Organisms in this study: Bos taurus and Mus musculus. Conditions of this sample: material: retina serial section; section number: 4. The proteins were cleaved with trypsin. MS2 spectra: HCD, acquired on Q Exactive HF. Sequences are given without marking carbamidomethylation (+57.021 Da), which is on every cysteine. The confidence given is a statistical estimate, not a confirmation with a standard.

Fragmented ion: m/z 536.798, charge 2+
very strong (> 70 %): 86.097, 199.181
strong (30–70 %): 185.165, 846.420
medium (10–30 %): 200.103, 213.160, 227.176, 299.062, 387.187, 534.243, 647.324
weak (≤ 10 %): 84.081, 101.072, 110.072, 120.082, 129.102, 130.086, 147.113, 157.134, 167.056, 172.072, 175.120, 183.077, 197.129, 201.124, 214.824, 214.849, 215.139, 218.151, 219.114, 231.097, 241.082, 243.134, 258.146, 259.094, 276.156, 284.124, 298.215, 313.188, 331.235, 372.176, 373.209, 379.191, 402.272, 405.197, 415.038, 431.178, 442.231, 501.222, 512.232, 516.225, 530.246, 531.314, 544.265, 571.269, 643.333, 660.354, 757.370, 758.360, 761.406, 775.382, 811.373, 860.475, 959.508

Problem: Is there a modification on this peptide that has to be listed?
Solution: No, none.

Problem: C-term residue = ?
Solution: Lysine, K.

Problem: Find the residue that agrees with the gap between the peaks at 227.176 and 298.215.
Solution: A residue mass of 71.037, that of alanine (A), matches the observed gap of 71.039.

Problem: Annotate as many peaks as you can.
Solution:
y1	147.11
y2	276.16
y3	405.20
y4	534.24
y5	647.32
y6	775.38
y7	846.42
y8	959.51
b2	227.18
b3	298.22
y1-18	129.10
y1-17	130.09
y2-18	258.15
y3-18	387.19
y4-18	516.23
y6-18	757.37
y6-17	758.36
y6-18^2	379.19
a2	199.18
internal-AQ	200.10
internal-LE-28	215.14
internal-EE-28	231.10
internal-EE-18	241.08
internal-LE	243.13
internal-EE	259.09
internal-IAQ	313.19
internal-LEE	372.18
internal-AQLE	442.23
internal-LEEE	501.22
imm. K-17	84.08
imm. L/I	86.10
imm. Q	101.07

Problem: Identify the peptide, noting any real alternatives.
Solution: LIAQLEEEK
Confidence in the match: 0.99